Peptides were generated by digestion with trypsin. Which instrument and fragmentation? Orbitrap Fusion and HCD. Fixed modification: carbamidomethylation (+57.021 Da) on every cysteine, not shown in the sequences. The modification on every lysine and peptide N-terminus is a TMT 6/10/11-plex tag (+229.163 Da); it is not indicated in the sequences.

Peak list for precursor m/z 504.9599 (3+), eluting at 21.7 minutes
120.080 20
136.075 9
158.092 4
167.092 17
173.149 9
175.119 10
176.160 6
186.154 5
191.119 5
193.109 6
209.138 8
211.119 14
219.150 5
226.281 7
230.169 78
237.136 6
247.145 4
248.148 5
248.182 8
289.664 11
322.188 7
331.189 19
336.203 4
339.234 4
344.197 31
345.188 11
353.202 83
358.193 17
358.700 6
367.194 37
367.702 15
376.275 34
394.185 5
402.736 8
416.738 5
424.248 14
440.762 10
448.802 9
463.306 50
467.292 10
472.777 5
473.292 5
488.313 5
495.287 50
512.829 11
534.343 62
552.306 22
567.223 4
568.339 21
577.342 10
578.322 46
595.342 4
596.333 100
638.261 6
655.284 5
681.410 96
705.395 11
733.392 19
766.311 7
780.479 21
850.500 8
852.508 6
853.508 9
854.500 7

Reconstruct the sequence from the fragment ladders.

Neutral precursor mass: 1511.858 Da, from m/z 504.9599 at charge 3+.

y series read C-terminus first; origin at water plus a proton (19.018):
y1 376.275: +357.257 = K(+229.16)
y2 463.306: +87.031 = S
y3 534.343: +71.037 = A
y4 681.410: +147.067 = F
y5 780.479: +99.069 = V
Going from the last y ion to the whole peptide (MH+): 732.39 = a gap, not read here

b series from the N-terminal end, starting value H+ (1.007):
b2 424.248: +423.241 = a gap that fits G + H, after taking off the terminal +229.16 (order open)
b3 495.287: +71.039 = A
b4 596.333: +101.046 = T
b5 733.392: +137.059 = H

Reading, N- to C-terminus: (423.241 Da)ATHVFASK (unresolved stretches are given as masses).

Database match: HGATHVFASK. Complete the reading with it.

[TMT6plex]-HG accounts for the 423.241 gap (calc. 423.243).
Total: 1511.861 Da calculated, 1511.858 Da from the precursor.

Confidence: 0.99
Peak identities: b4 (596.333); y4 (681.410); whole tag (230.169); y3 (534.343); b3 (495.287); y2 (463.306); b4-H2O (578.322); y1 (376.275); y5 (780.479); a4 (568.339); imm. F (120.080); b5 (733.392); b5-H2O^2 (358.193); b2 (424.248); a5 (705.395); b4-H2O^2 (289.664); a3 (467.292); int. HV-CO (209.138); int. HV (237.136); b6^2 (416.738); int. VF-CO (219.150); b3^2 (248.148); a1 (339.234); int. VF (247.145)